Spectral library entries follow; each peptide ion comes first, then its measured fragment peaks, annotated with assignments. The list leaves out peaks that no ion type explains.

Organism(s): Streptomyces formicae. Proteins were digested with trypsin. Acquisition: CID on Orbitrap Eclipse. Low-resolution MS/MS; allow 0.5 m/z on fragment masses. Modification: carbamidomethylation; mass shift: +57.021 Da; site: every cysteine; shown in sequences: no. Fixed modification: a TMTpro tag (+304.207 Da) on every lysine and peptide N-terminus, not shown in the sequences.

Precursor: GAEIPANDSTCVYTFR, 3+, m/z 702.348
322.20 9 y2
423.24 32 y3
424.18 9 y3 isotope
536.75 6 b8^2
562.25 10 b3
568.28 5 y4-H2O
580.46 27 b9^2
586.30 27 y4
587.33 14 y4 isotope
632.27 20 y10^2
675.42 100 b4
676.40 45 b4 isotope
685.44 13 y5
686.39 6 y5 isotope
716.26 49 y12^2
760.29 8 b12^2
841.93 13 b13^2
845.35 17 y6
846.33 11 y6 isotope
892.38 5 b14^2
946.46 8 y7
947.41 6 y7 isotope
956.93 6 b15-H2O^2
1033.52 7 y8
Match confidence: very high

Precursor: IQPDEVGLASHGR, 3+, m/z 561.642
418.34 37 b1
456.25 39 y4
493.80 17 b6^2
522.33 66 b7^2
527.28 59 y5
546.43 100 b2
547.24 25 b2 isotope
555.80 23 precursor-H2O^3
640.35 18 y6
697.36 82 y7
698.27 30 y7 isotope
758.49 24 b4
887.45 46 b5
888.45 23 b5 isotope
1043.55 29 b7
Match confidence: very high

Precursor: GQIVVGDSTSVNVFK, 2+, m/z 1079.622
451.19 36 y1
490.24 10 b2
598.45 52 y2
603.37 29 b3
674.40 16 a4
697.50 14 y3
702.47 62 b4
801.53 65 b5
811.48 35 y4
858.42 18 b6
910.65 17 y5
973.56 72 b7
997.51 14 y6
1060.53 17 b8
1161.52 11 b9
1185.64 71 y8
1300.70 11 y9
1329.76 13 b11-H2O
1347.82 18 b11
1357.67 100 y10
1358.62 17 y10 isotope
1456.84 67 y11
1461.80 16 b12
1555.86 36 y12
1560.85 39 b13
1668.93 15 y13
Match confidence: very high

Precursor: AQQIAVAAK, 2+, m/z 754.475
348.19 9 a1
376.24 28 b1
451.29 41 y1
476.34 4 a2
504.31 23 b2
522.33 53 y2
593.40 96 y3
594.30 10 y3 isotope
604.32 5 a3
632.37 55 b3
633.19 8 b3 isotope
692.49 51 y4
693.45 5 y4 isotope
717.46 11 a4
728.44 5 b4-NH3
763.48 62 y5
816.52 63 b5
817.53 5 b5 isotope
876.56 30 y6
877.62 7 y6 isotope
915.54 100 b6
986.59 63 b7
1004.62 23 y7
1057.62 41 b8
1058.54 5 b8 isotope
1115.62 8 y8-NH3
1132.69 47 y8
1133.65 7 y8 isotope
Match confidence: very high